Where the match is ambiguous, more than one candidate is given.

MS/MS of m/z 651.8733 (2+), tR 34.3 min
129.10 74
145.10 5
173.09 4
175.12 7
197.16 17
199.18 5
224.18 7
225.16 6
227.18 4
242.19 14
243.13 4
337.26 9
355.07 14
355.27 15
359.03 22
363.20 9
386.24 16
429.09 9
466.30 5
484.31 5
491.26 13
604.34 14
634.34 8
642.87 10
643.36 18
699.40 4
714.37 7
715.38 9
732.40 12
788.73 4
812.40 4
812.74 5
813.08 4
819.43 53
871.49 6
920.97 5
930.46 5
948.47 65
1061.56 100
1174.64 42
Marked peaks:
175.12 y1 +R
363.20 y3 +TS
491.26 y4 +Q
604.34 y5 +I
732.40 y6 +Q
819.43 y7 +S
948.47 y8 +E
1061.56 y9 +I
1174.64 y10 +L
242.19 b2 +KL
355.27 b3 +I
484.31 b4 +E
699.40 b6 +SQ
715.38 y6-17
930.46 y8-18
224.18 b2-18
225.16 b2-17
337.26 b3-18
642.87 precursor-18(2+)
643.36 precursor-17(2+)
199.18 int(LI-28)
227.18 int(LI)
243.13 int(IE)
Peptide candidates:
* KLIESQIQTSR [0.99]
Modified residues: none
Formula: C55H99N17O19
Bond coverage: 9 of 10
Protein's organism: Homo sapiens
Observed mass: 1301.732 Da
Order not fixed by the main ion series: T9-S10

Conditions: Sample species: Homo sapiens. MS2 fragmentation method: HCD.